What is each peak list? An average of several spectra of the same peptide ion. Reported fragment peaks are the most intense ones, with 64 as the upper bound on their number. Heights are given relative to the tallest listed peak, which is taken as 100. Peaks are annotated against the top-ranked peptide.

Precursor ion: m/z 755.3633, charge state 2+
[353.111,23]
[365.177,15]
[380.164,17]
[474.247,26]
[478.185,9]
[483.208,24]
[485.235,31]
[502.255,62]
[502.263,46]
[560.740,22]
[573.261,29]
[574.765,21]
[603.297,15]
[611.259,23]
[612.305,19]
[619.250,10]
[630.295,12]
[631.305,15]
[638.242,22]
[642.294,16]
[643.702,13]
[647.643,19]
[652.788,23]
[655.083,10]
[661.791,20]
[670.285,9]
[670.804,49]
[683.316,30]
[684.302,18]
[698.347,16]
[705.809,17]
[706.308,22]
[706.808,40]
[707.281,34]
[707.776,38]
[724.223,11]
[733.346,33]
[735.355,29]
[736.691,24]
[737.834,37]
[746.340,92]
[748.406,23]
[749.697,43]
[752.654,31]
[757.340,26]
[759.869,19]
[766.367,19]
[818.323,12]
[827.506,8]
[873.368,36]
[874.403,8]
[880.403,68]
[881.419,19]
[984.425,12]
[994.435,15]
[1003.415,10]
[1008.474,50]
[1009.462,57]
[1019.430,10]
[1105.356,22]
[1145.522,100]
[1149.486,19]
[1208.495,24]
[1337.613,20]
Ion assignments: 766.367 [y6], 880.403 [y7], 1008.474 [y8], 1145.522 [y9], 573.261 [y9(2+)], 670.285 [y11(2+)], 705.809 [y12(2+)], 365.177 [b4], 502.255 [b5], 630.295 [b6], 873.368 [b8], 1149.486 [b10], 661.791 [y11-NH3(2+)], 612.305 [b6-H2O], 984.425 [b9-H2O], 474.247 [a5], 746.340 [precursor-H2O(2+)], 380.164 [internal HQN], 706.308 [y12(2+)+i], 881.419 [y7+i], 1009.462 [y8+i]
Putative IDs:
#1 VAGHHQNEEFSVR (0.99)
Modifications: none
Chemical formula: C64H96N22O21
Theoretical neutral mass: 1508.7120 Da
Intensity explained: 42%
Order not shown by the fragments: G3-H4, E9-F10, S11-R13

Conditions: This one is from Zea mays. Fragmentation used: CID.